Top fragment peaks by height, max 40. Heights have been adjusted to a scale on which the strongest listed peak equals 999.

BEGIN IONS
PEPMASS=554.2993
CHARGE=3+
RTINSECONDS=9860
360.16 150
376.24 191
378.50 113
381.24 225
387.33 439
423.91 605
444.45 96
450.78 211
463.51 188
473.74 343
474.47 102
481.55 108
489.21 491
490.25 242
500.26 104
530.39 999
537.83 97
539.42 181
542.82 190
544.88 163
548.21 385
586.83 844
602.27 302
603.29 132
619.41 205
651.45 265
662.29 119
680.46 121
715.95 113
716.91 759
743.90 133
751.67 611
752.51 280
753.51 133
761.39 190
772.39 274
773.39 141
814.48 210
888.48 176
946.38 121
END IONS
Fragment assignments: y(3) at 360.16; y(8)^2+ at 450.78; b(7)^2+ at 473.74; y(4) at 489.21; y(9)^2+ at 500.26; b(8)^2+ at 530.39; precursor-H2O^3+ at 548.21; b(9)^2+ at 586.83; y(5) at 602.27; y(5) 13C at 603.29; b(10)^2+ at 651.45; b(4) at 662.29; b(12)^2+ at 743.90; b(5) at 761.39; y(7) at 772.39; y(7) 13C at 773.39; b(7) at 946.38
Peptide candidates:
* [TMT6plex]-TMEAVQGLLEQGR (secure)
Mass error: -3.4 ppm
Matched intensity: 48%
Backbone bonds with an ion: 8 of 12
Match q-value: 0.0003
Protein's organism: Rattus norvegicus
Order not fixed by the main ion series: T1-A4, Q11-G12

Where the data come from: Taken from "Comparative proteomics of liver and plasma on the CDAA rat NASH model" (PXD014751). The material is from Rattus norvegicus. Recorded for this sample: strain: Han Wistar (RjHan:WI); time: 12 weeks on diet; diet: CDAA and CSAA animals mixed in one TMT plex. Digested with trypsin. Measured on Orbitrap Fusion Lumos (CID). Fragment m/z values are accurate only to about 0.5.